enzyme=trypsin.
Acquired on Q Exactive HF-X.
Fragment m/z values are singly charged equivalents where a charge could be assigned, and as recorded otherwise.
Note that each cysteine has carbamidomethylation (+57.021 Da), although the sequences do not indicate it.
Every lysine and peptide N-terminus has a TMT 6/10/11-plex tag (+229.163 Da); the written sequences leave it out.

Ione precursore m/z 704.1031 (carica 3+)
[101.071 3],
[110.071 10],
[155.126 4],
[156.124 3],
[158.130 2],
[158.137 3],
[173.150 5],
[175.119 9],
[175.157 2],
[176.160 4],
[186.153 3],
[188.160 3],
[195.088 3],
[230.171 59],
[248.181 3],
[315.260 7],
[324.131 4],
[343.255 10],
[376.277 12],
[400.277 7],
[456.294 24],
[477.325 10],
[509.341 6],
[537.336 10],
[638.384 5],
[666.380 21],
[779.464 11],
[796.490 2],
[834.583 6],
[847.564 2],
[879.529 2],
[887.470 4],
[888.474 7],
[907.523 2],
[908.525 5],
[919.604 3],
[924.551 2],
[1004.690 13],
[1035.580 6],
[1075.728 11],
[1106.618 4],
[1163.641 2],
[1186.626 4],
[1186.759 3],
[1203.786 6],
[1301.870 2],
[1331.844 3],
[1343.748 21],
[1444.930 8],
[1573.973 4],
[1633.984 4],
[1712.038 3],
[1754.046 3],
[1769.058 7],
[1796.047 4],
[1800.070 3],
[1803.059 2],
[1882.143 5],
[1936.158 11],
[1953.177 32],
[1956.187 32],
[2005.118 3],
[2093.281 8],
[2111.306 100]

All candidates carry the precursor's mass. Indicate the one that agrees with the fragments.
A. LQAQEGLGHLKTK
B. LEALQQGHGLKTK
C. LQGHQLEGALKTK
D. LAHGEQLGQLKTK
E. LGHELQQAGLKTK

E

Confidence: almost certain, 99%
Peak annotations: 230.171 [cleaved tag], 666.380 [b4], 1004.690 [y5], 376.277 [y1], 1075.728 [y6], 779.464 [b5], 343.255 [b1], 537.336 [b3], 477.325 [y2], 110.071 [immonium H], 1444.930 [y9], 315.260 [a1], 400.277 [b2], 1203.786 [y7], 1035.580 [b7], 509.341 [a3], 834.583 [y3], 638.384 [a4], 1573.973 [y10], 1633.984 [b11], 1106.618 [b8], 324.131 [int GHE], 101.071 [immonium Q], 1331.844 [y8], 1186.759 [y7-NH3], 907.523 [b6], 1163.641 [b9], 879.529 [a6]